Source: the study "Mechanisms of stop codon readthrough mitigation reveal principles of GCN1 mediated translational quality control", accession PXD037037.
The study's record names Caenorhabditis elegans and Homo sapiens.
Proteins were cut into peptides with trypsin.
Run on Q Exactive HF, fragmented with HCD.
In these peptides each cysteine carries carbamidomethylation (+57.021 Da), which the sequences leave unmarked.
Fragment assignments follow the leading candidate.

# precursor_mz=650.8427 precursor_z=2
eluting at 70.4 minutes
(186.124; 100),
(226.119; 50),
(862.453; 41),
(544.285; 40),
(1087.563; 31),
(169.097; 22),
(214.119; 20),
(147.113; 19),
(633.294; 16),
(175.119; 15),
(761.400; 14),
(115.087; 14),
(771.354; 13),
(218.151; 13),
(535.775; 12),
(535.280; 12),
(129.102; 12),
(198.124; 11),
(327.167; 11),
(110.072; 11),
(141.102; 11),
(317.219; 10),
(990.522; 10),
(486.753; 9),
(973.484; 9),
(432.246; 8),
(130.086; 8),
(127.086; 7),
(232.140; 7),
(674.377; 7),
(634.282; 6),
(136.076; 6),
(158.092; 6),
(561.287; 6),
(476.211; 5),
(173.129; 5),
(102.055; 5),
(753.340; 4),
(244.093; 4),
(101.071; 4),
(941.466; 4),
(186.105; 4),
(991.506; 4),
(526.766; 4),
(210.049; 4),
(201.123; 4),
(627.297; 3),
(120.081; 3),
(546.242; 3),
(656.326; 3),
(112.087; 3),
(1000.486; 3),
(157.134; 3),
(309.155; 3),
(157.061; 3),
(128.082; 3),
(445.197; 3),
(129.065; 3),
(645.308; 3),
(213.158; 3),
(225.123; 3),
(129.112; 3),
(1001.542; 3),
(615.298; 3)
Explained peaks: 186.124 (a2); 226.119 (PQ internal); 862.453 (y8); 544.285 (y10++); 1087.563 (y10); 214.119 (b2); 147.113 (y1); 761.400 (y7); 218.151 (y2); 535.775 (y10-NH3++); 535.280 (y10-H2O++); 129.102 (y1-H2O); 198.124 (PQ-CO internal); 327.167 (PQT internal); 317.219 (y3); 990.522 (y9); 486.753 (y9-H2O++); 973.484 (y9-NH3); 432.246 (y4); 130.086 (y1-NH3); 674.377 (y6); 561.287 (y5); 102.055 (imm. E); 101.071 (imm. Q); 201.123 (y2-NH3); 656.326 (PQTSIE internal); 309.155 (PQT-H2O internal); 445.197 (SIED internal)
Call: NVPQTSIEDVAK
How sure: 0.99
Other candidates: -
Precursor mass error: +2.9 ppm; Intensity explained: 69%; Backbone bonds with an ion: 10 of 11; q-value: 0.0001; Measured neutral mass: 1299.671 Da